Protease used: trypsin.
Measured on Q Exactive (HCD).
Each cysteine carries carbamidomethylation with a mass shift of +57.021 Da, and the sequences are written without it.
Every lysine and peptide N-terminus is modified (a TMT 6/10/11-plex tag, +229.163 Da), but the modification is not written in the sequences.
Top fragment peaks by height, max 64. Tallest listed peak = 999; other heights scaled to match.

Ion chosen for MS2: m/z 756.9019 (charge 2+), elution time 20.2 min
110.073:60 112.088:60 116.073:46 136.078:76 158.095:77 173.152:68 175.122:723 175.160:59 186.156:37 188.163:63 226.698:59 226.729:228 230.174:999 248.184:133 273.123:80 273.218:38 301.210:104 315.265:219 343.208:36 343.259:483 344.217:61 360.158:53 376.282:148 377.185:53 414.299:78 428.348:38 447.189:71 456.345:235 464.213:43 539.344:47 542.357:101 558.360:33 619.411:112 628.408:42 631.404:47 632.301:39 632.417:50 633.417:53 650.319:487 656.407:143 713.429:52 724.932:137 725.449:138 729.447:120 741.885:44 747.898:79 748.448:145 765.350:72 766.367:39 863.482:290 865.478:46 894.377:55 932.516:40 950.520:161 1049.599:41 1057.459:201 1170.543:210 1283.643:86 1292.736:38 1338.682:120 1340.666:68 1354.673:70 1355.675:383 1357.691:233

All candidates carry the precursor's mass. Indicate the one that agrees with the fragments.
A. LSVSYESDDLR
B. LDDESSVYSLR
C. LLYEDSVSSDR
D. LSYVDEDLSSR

Answer: C
The b and y ion matches total 4 for A, 4 for B, 14 for C and 4 for D.

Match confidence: near certain
Assigned peaks: y1 +R (175.122), y3 +SD (377.185), y4 +S (464.213), y6 +SV (650.319), y7 +D (765.350), y9 +YE (1057.459), y10 +L (1170.543), b1 +L (343.259), b2 +L (456.345), b3 +Y (619.411), b4 +E (748.448), b5 +D (863.482), b6 +S (950.520), b10 (1338.682), y1-NH3 (158.095), y2-NH3 (273.123), y3-NH3 (360.158), y4-NH3 (447.189), b6-H2O (932.516), a1 (315.265), a2 (428.348), precursor-H2O++ (747.898), imm R-NH3 (112.088), imm Y (136.078), cleaved tag (230.174)